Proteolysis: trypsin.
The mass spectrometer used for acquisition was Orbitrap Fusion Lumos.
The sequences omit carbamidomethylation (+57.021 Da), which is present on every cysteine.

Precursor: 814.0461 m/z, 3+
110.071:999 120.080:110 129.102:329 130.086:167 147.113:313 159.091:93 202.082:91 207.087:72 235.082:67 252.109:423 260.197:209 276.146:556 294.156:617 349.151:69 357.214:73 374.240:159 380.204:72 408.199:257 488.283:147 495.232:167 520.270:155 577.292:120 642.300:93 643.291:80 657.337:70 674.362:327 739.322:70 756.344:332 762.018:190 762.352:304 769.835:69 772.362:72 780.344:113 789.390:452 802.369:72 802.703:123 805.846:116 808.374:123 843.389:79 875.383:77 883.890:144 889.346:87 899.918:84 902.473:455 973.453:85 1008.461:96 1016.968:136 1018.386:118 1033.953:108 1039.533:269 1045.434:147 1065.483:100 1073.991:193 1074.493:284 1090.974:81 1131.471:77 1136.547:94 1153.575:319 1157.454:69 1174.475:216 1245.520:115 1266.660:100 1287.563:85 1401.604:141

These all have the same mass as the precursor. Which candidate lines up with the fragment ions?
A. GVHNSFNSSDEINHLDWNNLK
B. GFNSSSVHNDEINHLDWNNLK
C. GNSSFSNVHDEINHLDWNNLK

A. Matched b and y ions per candidate: 29 for A, 20 for B and 20 for C.

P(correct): 0.99
Peaks accounted for:
- Imm-H, 110.07
- Imm-F, 120.08
- a2, 129.10
- y1-17, 130.09
- y1, 147.11
- Imm-W, 159.09
- internal NS, 202.08
- internal HN, 252.11
- y2, 260.20
- b3-18, 276.15
- b3, 294.16
- internal NSF, 349.15
- y3-17, 357.21
- y3, 374.24
- a4, 380.20
- b4, 408.20
- y4, 488.28
- b5, 495.23
- y8^2, 520.27
- y9^2, 577.29
- b6, 642.30
- y5-17, 657.34
- y5, 674.36
- b7-17, 739.32
- b7, 756.34
- y19^3, 762.02
- y19^3 13C, 762.35
- b14^2, 769.84
- y6-17, 772.36
- y6, 789.39
- p-17^3, 808.37
- b16-17^2, 875.38
- b16^2, 883.89
- y15^2, 899.92
- y7, 902.47
- y16^2, 973.45
- y17-17^2, 1008.46
- y17^2, 1016.97
- b18^2, 1033.95
- y8, 1039.53
- b10, 1045.43
- y18-17^2, 1065.48
- y18^2, 1073.99
- y18^2 13C, 1074.49
- b19^2, 1090.97
- y9-17, 1136.55
- y9, 1153.58
- b11-17, 1157.45
- b11, 1174.48
- y10, 1266.66
- b12, 1287.56
- b13, 1401.60